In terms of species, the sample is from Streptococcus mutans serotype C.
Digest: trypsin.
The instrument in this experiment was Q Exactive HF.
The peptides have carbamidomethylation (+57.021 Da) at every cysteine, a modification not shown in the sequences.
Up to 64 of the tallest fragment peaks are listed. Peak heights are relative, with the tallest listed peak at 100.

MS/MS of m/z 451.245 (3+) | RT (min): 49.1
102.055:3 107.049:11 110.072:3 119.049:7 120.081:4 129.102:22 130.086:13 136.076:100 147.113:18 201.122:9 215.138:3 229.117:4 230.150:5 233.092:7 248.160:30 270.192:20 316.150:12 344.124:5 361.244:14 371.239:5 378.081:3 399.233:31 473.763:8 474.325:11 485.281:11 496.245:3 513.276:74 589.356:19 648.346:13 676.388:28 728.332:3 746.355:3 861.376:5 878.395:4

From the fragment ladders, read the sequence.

Precursor m/z 451.245 at 3+ works out to 1350.713 Da neutral mass.

The y-ion series, read from the C-terminus, with a start of 19.018 (water plus a proton):
y1 147.113: +128.095 = K
y2 248.160: +101.047 = T
y3 361.244: +113.084 = L/I
y4 474.325: +113.081 = L/I
y5 589.356: +115.031 = D
y6 676.388: +87.032 = S
From the final y ion to the full peptide (MH+): 675.33 = an open gap

b-ion ladder, read starting at the N-terminus, from a single proton (1.007):
b2 270.192: +269.185 = a gap, perhaps L/I + R
b3 399.233: +129.041 = E
b4 513.276: +114.043 = N
b ion 878.395: +365.119 = an open gap

From b 513.276, y 676.388 and the neutral mass: 163.06 = Y

Reading, N- to C-terminus: [269.185]ENYSDLLTK (unresolved stretches are given as masses). L = Leu or Ile.

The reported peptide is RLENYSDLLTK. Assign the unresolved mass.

269.185: RL, 269.185 by calculation
Whole peptide: calculated 1350.714 Da, measured 1350.713.

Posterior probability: 99%
Fragment ions: 136.076 is imm. Y, 513.276 is b4, 399.233 is b3, 248.160 is y2, 676.388 is y6, 129.102 is y1-H2O, 270.192 is b2, 589.356 is y5, 147.113 is y1, 361.244 is y3, 130.086 is y1-NH3, 316.150 is int(SDL), 474.325 is y4, 485.281 is a4, 201.122 is int(DL-CO), 230.150 is y2-H2O, 861.376 is b7-NH3, 371.239 is a3, 229.117 is int(DL), 878.395 is b7, 102.055 is imm. E, 496.245 is b8++, 215.138 is int(LT)